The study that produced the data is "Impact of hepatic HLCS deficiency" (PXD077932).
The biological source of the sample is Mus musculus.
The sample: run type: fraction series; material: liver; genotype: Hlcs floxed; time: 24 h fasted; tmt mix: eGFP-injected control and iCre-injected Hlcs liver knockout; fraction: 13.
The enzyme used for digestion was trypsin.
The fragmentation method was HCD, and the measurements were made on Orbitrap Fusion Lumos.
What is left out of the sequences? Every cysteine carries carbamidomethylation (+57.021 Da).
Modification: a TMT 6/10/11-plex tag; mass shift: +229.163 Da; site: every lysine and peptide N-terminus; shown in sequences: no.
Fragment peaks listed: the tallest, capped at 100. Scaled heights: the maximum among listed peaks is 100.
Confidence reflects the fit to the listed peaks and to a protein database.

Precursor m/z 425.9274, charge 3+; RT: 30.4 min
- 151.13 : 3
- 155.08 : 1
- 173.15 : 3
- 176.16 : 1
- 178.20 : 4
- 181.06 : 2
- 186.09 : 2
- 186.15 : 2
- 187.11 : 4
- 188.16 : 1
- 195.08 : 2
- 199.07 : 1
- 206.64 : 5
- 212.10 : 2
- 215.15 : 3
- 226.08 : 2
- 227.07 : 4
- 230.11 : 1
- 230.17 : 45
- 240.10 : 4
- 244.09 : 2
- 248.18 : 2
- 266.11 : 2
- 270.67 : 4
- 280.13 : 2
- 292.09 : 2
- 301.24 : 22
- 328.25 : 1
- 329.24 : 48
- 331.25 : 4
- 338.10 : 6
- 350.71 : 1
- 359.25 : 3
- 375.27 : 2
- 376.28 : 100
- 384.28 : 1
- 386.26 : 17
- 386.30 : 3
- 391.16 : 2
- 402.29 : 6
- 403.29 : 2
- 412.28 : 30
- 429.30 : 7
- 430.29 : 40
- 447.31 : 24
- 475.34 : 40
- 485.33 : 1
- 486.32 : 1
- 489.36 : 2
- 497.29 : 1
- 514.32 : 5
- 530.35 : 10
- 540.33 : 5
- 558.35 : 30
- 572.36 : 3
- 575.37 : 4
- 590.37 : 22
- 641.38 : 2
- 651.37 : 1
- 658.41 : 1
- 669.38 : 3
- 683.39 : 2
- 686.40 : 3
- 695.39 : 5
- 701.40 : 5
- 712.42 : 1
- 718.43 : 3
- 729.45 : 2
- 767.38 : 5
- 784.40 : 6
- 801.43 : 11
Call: VTQQDVK [0.99]
Mods: only the fixed ones
Chemical formula: C50[13C]8H100N12[15N]2O17
Calculated mass: 1274.7600 Da
Error: +0.3 ppm
Share of listed intensity explained: 74%
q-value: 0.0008
Source protein: Radixin (Rdx, P26043)
Position in protein: 65-71
Order not shown by the fragments: none
Fragment matches: 376.28 (y1); 329.24 (b1); 230.17 (tag ion); 475.34 (y2); 430.29 (b2); 412.28 (b2-H2O); 558.35 (b3); 590.37 (y3); 301.24 (a1); 801.43 (b5); 530.35 (a3); 402.29 (a2); 784.40 (b5-NH3); 540.33 (b3-H2O); 701.40 (y4-NH3); 686.40 (b4); 359.25 (y1-NH3); 669.38 (b4-NH3); 572.36 (y3-H2O); 718.43 (y4); 244.09 (internal QD); 212.10 (internal TQ-H2O); 658.41 (a4); 230.11 (internal TQ); 350.71 (y4-H2O(2+))